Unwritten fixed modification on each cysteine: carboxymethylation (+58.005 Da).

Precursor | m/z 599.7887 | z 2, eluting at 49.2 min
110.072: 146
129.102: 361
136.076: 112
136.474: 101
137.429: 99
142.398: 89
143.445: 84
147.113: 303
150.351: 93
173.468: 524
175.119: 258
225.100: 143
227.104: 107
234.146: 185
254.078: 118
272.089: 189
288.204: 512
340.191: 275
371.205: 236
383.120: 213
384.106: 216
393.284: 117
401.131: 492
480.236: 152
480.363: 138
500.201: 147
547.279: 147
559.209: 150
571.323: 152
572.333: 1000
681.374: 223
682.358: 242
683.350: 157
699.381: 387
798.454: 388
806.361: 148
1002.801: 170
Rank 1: (+27.99)-ENEVQSLHSK [0.85]
PTMs: formylation on the N-terminus
Molecular formula: C49H79N15O20
Explained intensity: 48%
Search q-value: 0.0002
Taxon: Homo sapiens
Neutral mass: 1197.563 Da
Fragment assignments:
m/z 401.131: b3
m/z 798.454: y7
m/z 699.381: y6
m/z 129.102: y1-H2O
m/z 147.113: y1
m/z 682.358: y6-NH3
m/z 371.205: y3
m/z 681.374: y6-H2O
m/z 384.106: b3-NH3
m/z 383.120: b3-H2O
m/z 272.089: b2
m/z 234.146: y2
m/z 571.323: y5
m/z 500.201: b4
m/z 110.072: imm(H)
m/z 225.100: internal HS
m/z 254.078: b2-H2O

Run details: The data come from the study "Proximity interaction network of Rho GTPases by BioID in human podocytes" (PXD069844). Sample species: Homo sapiens. Protease for the digest: trypsin. Instrument: Orbitrap Fusion.